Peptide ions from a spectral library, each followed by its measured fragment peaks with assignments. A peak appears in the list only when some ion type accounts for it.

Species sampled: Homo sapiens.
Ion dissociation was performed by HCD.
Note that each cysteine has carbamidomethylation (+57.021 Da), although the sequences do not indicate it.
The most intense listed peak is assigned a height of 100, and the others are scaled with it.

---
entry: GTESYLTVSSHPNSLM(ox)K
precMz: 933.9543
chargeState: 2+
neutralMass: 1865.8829
mz_array: [141.066,147.113,159.077,251.103,270.110,294.150,357.142,375.151,407.236,510.221,520.206,538.216,633.288,641.362,651.301,665.351,705.363,734.344,746.880,752.347,758.391,778.422,790.391,824.412,833.404,842.428,851.414,854.908,901.955,924.947,925.445,929.447,952.486,998.479,1016.488,1115.554,1144.521,1152.599,1162.545,1216.605,1329.675]
intensity_array: [6,11,13,5,15,23,17,14,5,16,29,13,25,36,11,12,86,16,10,10,5,10,13,9,17,17,5,9,60,11,14,25,41,6,100,35,15,29,14,74,35]
annotation: ["b2-H2O","y1","b2","internal SY","b3-H2O","y2","b4-H2O","b4","y3","a5","b5-H2O","b5","b6-H2O","y6-CH4SO","b6","y12++","y6","b7-H2O","y13++","b7","y14-CH4SO++","y7-CH4SO","y14++","y7-H2O","b8-H2O","y7","b8","y15++","precursor-CH4SO++","precursor-H2O++","precursor-NH3++","y8","y9-CH4SO","y9-H2O","y9","y10","b11-H2O","y11-CH4SO","b11","y11","y12"]
Confidence in the match: very strong

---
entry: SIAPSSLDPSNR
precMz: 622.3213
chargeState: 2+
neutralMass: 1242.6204
mz_array: [141.103,157.098,167.082,169.098,173.129,175.120,185.093,201.124,254.114,254.152,256.131,272.125,272.161,343.165,376.194,385.212,385.694,403.184,429.207,455.237,456.223,473.248,477.737,486.743,500.237,513.253,522.262,525.271,588.276,701.360,788.392,857.413,875.424,954.463,955.462,972.478,1043.515]
intensity_array: [5,6,2,6,43,3,11,48,6,1,3,6,12,1,1,3,2,1,1,1,3,100,4,65,16,2,19,1,19,10,23,2,31,2,2,53,17]
annotation: ["internal AP-CO","internal PS-CO","internal PS-H2O","internal AP","a2","y1","internal PS","b2","internal PSS-H2O","b3-H2O","internal APS","internal PSS","b3","internal APSS","y3","internal PSSL","y7-H2O++","internal SSLD","y8-H2O++","y4-H2O","y4-NH3","y4","y9-H2O++","y9++","internal PSSLD","y10-H2O++","y10++","b6-H2O","y5","y6","y7","y8-H2O","y8","y9-H2O","y9-H2O iso1","y9","y10"]
Confidence in the match: very strong

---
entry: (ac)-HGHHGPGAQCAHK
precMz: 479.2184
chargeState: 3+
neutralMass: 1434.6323
mz_array: [101.071,110.071,129.102,130.086,133.043,147.113,256.111,266.161,275.617,284.171,284.622,352.654,355.207,361.659,374.155,388.172,397.179,434.707,452.205,461.207,473.213,473.548,483.220,511.216,515.239,532.216,541.223,550.228,568.237,576.740,626.270,645.264,771.357,793.350]
intensity_array: [5,100,30,21,6,23,11,9,11,12,10,10,5,12,9,5,5,5,8,11,14,17,12,9,6,6,7,8,23,5,6,4,9,5]
annotation: ["immonium Q","immonium H","y1-H2O","y1-NH3","immonium C(cam)","y1","b4++","y2-H2O","b5-H2O++","y2","b5++","b7-H2O++","y3","b7++","b3","b8-H2O++","b8++","y8++","b9-H2O++","b9++","precursor-H2O+++","precursor-H2O+++ iso1","a4","b4","y4","b10-H2O++","b10++","b5-H2O","b5","b11++","y5-NH3","b12++","y7","b8"]
Confidence in the match: very strong